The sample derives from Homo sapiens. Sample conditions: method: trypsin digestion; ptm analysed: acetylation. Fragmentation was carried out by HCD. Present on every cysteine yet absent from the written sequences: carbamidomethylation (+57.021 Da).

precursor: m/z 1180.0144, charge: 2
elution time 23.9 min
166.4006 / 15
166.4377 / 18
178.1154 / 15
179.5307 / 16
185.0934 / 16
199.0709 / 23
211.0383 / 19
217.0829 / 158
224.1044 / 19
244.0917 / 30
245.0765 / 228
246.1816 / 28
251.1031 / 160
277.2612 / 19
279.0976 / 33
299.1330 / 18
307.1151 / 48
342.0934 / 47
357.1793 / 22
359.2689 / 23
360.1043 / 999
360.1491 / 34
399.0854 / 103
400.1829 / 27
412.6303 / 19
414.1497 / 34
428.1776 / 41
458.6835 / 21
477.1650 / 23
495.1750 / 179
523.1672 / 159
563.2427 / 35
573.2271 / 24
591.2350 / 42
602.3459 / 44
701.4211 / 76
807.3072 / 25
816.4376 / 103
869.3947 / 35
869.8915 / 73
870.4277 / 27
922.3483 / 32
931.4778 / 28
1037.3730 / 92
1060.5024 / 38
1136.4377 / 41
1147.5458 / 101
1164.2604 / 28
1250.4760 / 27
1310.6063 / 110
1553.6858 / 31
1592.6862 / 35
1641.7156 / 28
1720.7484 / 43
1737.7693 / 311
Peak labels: 185.0934 (internal PS), 217.0829 (a2), 244.0917 (internal NE), 245.0765 (b2), 246.1816 (y2), 251.1031 (internal YS), 279.0976 (internal DY), 299.1330 (internal PSGG), 342.0934 (b3-H2O), 357.1793 (internal NEL), 359.2689 (y3), 360.1043 (b3), 428.1776 (internal PSGGE), 495.1750 (a4), 523.1672 (b4), 602.3459 (y5), 701.4211 (y6), 816.4376 (y7), 869.3947 (y16 2+), 931.4778 (y8), 1060.5024 (y9), 1147.5458 (y10), 1310.6063 (y11), 1553.6858 (y14), 1720.7484 (y16-NH3), 1737.7693 (y16)
Top hit: DEDYVPSGGEYSEDDVNELVK, 99%
Elemental formula: C100H147N23O43
Calculated mass: 2358.0023 Da
Precursor error: +5.1 ppm
Protein match: Craniofacial development protein 1 (CFDP1, Q9UEE9)
Protein positions: 15-35
Organism: Homo sapiens
Stretches of unproven order: D1-E2, P6-S7, G8-E10, N17-E18, V20-K21